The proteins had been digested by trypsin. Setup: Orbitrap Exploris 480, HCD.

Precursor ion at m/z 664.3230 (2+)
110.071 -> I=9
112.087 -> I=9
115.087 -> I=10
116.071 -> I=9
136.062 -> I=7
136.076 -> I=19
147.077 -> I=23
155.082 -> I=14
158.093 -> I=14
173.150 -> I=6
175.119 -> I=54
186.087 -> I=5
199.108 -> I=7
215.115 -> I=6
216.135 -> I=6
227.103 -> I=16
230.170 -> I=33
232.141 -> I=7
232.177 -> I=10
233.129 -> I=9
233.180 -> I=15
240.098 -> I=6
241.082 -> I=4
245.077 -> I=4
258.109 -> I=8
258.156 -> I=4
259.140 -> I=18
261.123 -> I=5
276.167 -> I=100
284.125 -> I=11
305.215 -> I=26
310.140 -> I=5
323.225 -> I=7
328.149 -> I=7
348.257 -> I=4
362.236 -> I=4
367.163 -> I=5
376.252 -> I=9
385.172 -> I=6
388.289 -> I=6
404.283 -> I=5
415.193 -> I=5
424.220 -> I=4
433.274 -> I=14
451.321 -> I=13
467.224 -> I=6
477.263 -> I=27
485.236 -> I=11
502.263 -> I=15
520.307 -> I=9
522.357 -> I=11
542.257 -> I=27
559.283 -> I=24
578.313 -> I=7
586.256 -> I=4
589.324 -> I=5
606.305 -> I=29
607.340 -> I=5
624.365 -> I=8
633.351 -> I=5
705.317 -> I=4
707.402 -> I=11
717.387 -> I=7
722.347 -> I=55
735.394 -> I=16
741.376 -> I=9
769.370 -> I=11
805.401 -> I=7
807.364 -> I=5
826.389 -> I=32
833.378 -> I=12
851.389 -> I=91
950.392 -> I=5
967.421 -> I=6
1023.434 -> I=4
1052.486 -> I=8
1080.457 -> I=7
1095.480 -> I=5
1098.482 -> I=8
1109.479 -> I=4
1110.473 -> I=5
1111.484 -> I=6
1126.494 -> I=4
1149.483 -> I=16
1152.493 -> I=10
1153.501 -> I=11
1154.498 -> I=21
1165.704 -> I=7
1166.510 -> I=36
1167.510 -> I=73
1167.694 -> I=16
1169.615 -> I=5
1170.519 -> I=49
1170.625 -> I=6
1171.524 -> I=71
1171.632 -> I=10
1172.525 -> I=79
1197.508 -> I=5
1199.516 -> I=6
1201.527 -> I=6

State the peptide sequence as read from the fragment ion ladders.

The precursor appears at m/z 664.3230 with charge 2+; its neutral mass is 1326.631 Da.

y series | from C-terminus | start H2O + H+ (19.018):
y1 175.119: +156.101 = R
y2 276.167: +101.048 = T
y4 502.263: +226.096 = a mass that would fit E + P
y5 559.283: +57.020 = G
y6 722.347: +163.064 = Y
y7 851.389: +129.042 = E
From the last y ion to the whole peptide (MH+): 476.25 = a mass that would fit D + G, after taking off the terminal +304.21

b series, read from the N-terminus, beginning at a proton (1.007):
b1 362.236: +361.229 = G with the terminal +304.21
b2 477.263: +115.027 = D
b3 606.305: +129.042 = E
b4 769.370: +163.065 = Y
b5 826.389: +57.019 = G
b7 1052.486: +226.097 = a mass that would fit E + P
Taking water and the last b ion from MH+ leaves 257.14 = a mass that would fit R + T

Reading, N- to C-terminus: [TMTpro]-GDEYG<226.097>TR (unresolved stretches are given as masses).

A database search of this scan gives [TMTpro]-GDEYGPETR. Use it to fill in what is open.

PE accounts for the 226.097 gap (calc. 226.095).
Its calculated mass is 1326.638 Da, and the precursor gives 1326.631.

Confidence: high
Peak labels: 112.087 = imm(R-NH3), 136.076 = imm(Y), 158.093 = y1-NH3, 175.119 = y1, 258.156 = y2-H2O, 259.140 = y2-NH3, 276.167 = y2, 284.125 = GPE internal, 305.215 = tag ion, 310.140 = PET-H2O internal, 328.149 = PET internal, 362.236 = b1, 385.172 = GPET internal, 477.263 = b2, 485.236 = y4-NH3, 502.263 = y4, 542.257 = y5-NH3, 559.283 = y5, 578.313 = a3, 606.305 = b3, 705.317 = y6-NH3, 722.347 = y6, 741.376 = a4, 769.370 = b4, 826.389 = b5, 833.378 = y7-H2O, 851.389 = y7, 1052.486 = b7